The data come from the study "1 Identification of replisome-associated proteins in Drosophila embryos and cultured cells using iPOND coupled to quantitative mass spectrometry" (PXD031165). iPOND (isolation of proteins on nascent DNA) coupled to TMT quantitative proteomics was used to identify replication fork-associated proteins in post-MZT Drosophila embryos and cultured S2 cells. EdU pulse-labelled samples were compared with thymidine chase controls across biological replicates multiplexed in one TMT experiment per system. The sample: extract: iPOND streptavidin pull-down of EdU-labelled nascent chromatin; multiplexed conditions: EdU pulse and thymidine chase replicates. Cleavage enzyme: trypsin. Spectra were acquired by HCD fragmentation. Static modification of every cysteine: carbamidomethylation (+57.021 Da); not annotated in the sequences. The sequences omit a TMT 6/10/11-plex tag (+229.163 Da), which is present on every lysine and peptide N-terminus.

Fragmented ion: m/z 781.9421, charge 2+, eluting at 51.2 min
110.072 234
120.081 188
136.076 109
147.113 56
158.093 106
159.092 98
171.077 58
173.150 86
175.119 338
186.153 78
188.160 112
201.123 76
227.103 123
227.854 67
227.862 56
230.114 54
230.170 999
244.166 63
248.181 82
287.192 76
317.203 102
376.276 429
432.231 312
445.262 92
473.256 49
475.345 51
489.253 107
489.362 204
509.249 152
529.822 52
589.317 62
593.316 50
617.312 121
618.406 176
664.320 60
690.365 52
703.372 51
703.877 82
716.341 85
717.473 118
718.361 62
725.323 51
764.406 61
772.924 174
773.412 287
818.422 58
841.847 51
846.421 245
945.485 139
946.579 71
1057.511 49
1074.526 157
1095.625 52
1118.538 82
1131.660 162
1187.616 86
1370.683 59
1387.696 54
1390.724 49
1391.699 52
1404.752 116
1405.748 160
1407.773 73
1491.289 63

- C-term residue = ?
  Lysine (K).

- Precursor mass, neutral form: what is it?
  It is 1561.870 Da, since (m/z − 1.00728) × 2 gives that value.

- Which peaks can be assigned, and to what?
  {"376.28": "y1 +K", "489.36": "y2 +I", "618.41": "y3 +E", "717.47": "y4 +V", "946.58": "y6 +TQ", "1131.66": "y8 +GQ", "317.20": "b1 +S", "432.23": "b2 +D", "489.25": "b3 +G", "617.31": "b4 +Q", "718.36": "b5 +T", "846.42": "b6 +Q", "945.49": "b7 +V", "1074.53": "b8 +E", "1187.62": "b9 +I", "1057.51": "b8-NH3", "589.32": "a4", "690.37": "a5", "818.42": "a6", "230.17": "cleaved tag"}

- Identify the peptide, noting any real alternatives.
  SDGQTQVEIK (prob. 99%)